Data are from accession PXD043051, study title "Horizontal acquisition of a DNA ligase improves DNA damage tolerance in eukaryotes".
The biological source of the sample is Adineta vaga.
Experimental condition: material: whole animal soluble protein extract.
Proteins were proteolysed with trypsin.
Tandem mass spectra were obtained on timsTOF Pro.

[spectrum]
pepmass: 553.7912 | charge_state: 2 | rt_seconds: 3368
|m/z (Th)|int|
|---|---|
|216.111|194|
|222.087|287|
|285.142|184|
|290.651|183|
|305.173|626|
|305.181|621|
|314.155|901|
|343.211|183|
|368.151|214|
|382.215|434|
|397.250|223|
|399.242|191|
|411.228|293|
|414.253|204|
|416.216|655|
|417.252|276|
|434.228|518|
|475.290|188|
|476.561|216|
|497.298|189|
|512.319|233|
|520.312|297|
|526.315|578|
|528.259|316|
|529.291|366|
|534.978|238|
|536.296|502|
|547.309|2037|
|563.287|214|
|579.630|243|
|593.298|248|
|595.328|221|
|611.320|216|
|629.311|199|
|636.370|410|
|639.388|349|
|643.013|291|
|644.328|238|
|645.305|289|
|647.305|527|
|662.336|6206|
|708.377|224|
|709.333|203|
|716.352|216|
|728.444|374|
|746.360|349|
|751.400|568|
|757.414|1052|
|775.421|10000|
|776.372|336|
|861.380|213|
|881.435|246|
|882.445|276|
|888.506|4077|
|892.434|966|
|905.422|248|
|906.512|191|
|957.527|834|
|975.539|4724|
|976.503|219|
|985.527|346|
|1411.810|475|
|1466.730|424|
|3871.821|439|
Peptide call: MSILDIEGTK (prob. 0.99)
Calculated mass: 1105.5689 Da | Matched intensity: 67% | Bond coverage: 7 of 9 | Stretches of unproven order: G8-K10
Fragment matches: 305.18 y3, 314.16 b3-H2O, 416.22 y4-H2O, 434.23 y4, 547.31 y5, 644.33 y6-H2O, 645.31 y6-NH3, 662.34 y6, 757.41 y7-H2O, 775.42 y7, 888.51 y8, 957.53 y9-H2O, 975.54 y9